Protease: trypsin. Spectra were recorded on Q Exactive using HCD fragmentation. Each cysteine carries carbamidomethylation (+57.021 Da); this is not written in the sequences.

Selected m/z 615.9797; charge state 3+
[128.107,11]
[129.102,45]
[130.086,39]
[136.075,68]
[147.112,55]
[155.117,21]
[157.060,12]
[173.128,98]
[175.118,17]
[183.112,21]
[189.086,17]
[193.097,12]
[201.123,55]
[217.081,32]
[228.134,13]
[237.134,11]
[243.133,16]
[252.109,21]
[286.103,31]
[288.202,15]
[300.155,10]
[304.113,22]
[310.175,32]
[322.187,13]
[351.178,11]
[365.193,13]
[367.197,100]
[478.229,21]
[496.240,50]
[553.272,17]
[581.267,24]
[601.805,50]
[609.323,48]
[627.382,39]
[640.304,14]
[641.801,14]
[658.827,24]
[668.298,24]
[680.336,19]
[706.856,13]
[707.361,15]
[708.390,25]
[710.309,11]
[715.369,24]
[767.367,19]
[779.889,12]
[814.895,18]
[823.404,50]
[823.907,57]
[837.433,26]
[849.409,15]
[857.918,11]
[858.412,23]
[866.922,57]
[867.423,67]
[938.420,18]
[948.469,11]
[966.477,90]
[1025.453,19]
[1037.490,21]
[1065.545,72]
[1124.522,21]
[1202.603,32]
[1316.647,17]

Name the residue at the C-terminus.
Lysine, i.e. K.

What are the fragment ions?
147.112: y1 +K, 310.175: y2 +Y, 367.197: y3 +G, 496.240: y4 +E, 609.323: y5 +L, 708.390: y6 +V, 837.433: y7 +E, 966.477: y8 +Q(+0.98), 1065.545: y9 +V, 1202.603: y10 +H, 601.805: y10^2+, 1316.647: y11 +N, 658.827: y11^2+, 715.369: y12^2+ +L, 779.889: y13^2+ +E, 823.404: y14^2+ +S, 866.922: y15^2+ +S, 201.123: b2 +LS, 129.102: y1-H2O, 130.086: y1-NH3, 478.229: y4-H2O, 948.469: y8-H2O, 706.856: y12-NH3^2+, 814.895: y14-NH3^2+, 857.918: y15-H2O^2+, 858.412: y15-NH3^2+, 183.112: b2-H2O, 173.128: a2, 189.086: int SE-CO, 217.081: int SE, 228.134: int LN, 237.134: int HV, 243.133: int EL, 252.109: int NH, 286.103: int SSE-H2O, 300.155: int LEG, 304.113: int SSE, 351.178: int NHV, 365.193: int LNH, 136.075: Imm-Y, 707.361: y12-NH3^2+ iso1, 823.907: y14^2+ iso1, 867.423: y15^2+ iso1

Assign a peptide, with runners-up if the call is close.
LSSELNHVQ(+0.98)EVLEGYK (very strong, 99%)

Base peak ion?
For m/z 367.197, the assignment is y3: the last 3 residues (GYK), charge 1+.

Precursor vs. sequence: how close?
Calculated m/z: 615.9791; error: +0.9 ppm.

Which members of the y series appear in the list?
y1, y2, y3, y4, y5, y6, y7, y8, y9, y10, y11, y12, y13, y14 and y15.

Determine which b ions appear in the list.
b2.